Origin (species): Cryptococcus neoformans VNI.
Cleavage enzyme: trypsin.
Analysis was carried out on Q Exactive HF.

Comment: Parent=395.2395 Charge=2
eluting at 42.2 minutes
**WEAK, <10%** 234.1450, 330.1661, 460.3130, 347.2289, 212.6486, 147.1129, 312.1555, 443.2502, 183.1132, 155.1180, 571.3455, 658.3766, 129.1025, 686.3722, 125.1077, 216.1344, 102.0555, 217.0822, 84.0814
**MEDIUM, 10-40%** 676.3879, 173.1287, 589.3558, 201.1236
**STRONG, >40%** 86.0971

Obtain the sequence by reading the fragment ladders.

The precursor appears at m/z 395.2395 with charge 2+; its neutral mass is 788.464 Da.

y series, read from the C-terminus, beginning at water plus a proton (19.018):
y1 147.1129: +128.0951 = K
y2 234.1450: +87.0321 = S
y3 347.2289: +113.0839 = L/I
y4 460.3130: +113.0841 = L/I
y5 589.3558: +129.0428 = E
y6 676.3879: +87.0321 = S
The gap from the last y ion to the whole peptide (MH+) is 113.08, which corresponds to L/I

b-ion series, N-terminus onward, starting at 1.007 (a proton):
b2 201.1236: +200.1163 = a gap (could be L/I + S, or T + V, in either order)
b3 330.1661: +129.0425 = E
b4 443.2502: +113.0841 = L/I
Final b -> MH+ less water: 328.21 = a gap (residues unknown)

The match is LSELLSK (calculated mass 788.464 Da). The masses do not tell L from I, so that choice is not read from the ladders.

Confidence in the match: firm, 98%
Matched peaks: K-17 immonium 84.0814; L/I immonium 86.0971; E immonium 102.0555; y1-18 129.1025; y1 147.1129; a2 173.1287; b2-18 183.1132; b2 201.1236; y2-18 216.1344; internal SE 217.0822; y2 234.1450; b3-18 312.1555; b3 330.1661; y3 347.2289; b4 443.2502; y4 460.3130; y5-18 571.3455; y5 589.3558; y6-18 658.3766; y6 676.3879